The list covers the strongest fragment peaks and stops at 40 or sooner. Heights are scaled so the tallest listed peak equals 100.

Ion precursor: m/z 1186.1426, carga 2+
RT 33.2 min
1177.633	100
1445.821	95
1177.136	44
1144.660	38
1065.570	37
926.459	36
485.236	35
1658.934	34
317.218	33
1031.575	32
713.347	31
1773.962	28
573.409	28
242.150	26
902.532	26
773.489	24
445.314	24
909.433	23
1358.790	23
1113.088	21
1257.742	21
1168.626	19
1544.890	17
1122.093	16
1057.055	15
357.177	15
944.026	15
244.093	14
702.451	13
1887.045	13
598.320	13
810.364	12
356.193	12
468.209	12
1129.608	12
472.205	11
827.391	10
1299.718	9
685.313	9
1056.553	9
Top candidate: LQNELDNVSTLLEEAEKKGIK
Chance of being right: 99%
Modifications: none
Elemental formula: C102H175N27O37
Monoisotopic mass: 2370.2642 Da
Cleavages seen: 20 of 20
From protein: Myosin-10 (MYH10, P35580)
Position in protein: 1285-1305
Taxon: Homo sapiens
Precursor neutral mass: 2370.271 Da
Order not shown by the fragments: none
Marked peaks: 317.218 y3, 445.314 y4, 573.409 y5, 702.451 y6, 773.489 y7, 902.532 y8, 1031.575 y9, 1144.660 y10, 1257.742 y11, 1358.790 y12, 1445.821 y13, 1544.890 y14, 1658.934 y15, 1773.962 y16, 1887.045 y17, 944.026 y17++, 1065.570 y19++, 1129.608 y20++, 242.150 b2, 356.193 b3, 485.236 b4, 598.320 b5, 713.347 b6, 827.391 b7, 926.459 b8, 1056.553 b19++, 1113.088 b20++, 1057.055 y19-NH3++, 468.209 b4-NH3, 810.364 b7-NH3, 909.433 b8-NH3, 1177.136 precursor-H2O++, 1177.633 precursor-NH3++, 244.093 NE internal, 357.177 NEL internal, 472.205 NELD internal

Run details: Origin (species): Homo sapiens. Conditions of this sample: strain: HEK293T; material: cells; treatment: control immunoprecipitation. The enzyme used for digestion was trypsin. These are HCD spectra.